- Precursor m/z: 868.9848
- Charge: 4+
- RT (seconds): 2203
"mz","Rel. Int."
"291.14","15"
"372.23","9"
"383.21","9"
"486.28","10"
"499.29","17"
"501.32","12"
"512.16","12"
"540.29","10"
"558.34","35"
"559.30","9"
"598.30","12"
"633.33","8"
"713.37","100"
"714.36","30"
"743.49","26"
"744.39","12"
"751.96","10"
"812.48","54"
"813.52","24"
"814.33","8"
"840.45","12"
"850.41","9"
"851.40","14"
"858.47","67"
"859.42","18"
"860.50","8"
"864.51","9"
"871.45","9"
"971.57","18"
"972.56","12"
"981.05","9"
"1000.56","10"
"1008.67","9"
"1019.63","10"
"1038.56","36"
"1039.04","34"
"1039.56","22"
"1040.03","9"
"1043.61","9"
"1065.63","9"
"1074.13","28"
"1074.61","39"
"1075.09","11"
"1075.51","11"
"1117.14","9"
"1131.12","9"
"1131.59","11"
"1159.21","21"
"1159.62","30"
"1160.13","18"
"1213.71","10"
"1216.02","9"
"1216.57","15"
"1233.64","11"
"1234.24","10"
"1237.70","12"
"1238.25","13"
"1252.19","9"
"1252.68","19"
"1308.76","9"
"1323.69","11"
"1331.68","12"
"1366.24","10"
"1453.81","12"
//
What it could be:
1. RTGAIVDVPVGEELLGRVVDALGNAIDGKGPIGSK (confidence 99%)
PTMs: none
Elemental formula: C151H258N44O49
From protein: ATP synthase F(1) complex subunit alpha, mitochondrial (ATP5F1A, P25705)
Organism: Homo sapiens
Order not shown by the fragments: R1-I5, V6-D7, P9-V10, L14-V19, N24-A25, G28-K29, P31-I32, G33-K35
Labelled peaks: 291.14 = y_3, 372.23 = y_8(2+), 486.28 = y_10(2+), 499.29 = b_5, 501.32 = y_5, 540.29 = y_6-H2O, 558.34 = y_6, 559.30 = y_6 isotope, 598.30 = b_6 or b_12(2+), 713.37 = b_7, 714.36 = b_7 isotope, 743.49 = y_8, 744.39 = y_8 isotope, 812.48 = b_8, 813.52 = b_8 isotope, 840.45 = y_9-H2O, 858.47 = y_9, 859.42 = y_9 isotope, 864.51 = parent-H2O(4+), 971.57 = y_10, 972.56 = y_10 isotope, 981.05 = b_19(2+), 1008.67 = b_10, 1038.56 = b_20(2+), 1065.63 = b_11, 1074.13 = b_21(2+), 1131.12 = b_22(2+) or y_23-H2O(2+), 1159.62 = b_23(2+), 1213.71 = y_13, 1233.64 = y_25(2+), 1323.69 = b_13

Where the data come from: The biological material was derived from Homo sapiens. Sample conditions: strain: HEK293A; material: cells; genotype: co-transfected NTD-RRP1B and CTD-PP1g split TurboID; treatment: biotin labeling; time: 4 h biotin labeling; extract: streptavidin affinity purification, on-bead digestion. Peptides were produced with trypsin as the protease. Run on LTQ Orbitrap, fragmented with HCD. Low-resolution MS/MS; allow 0.5 m/z on fragment masses.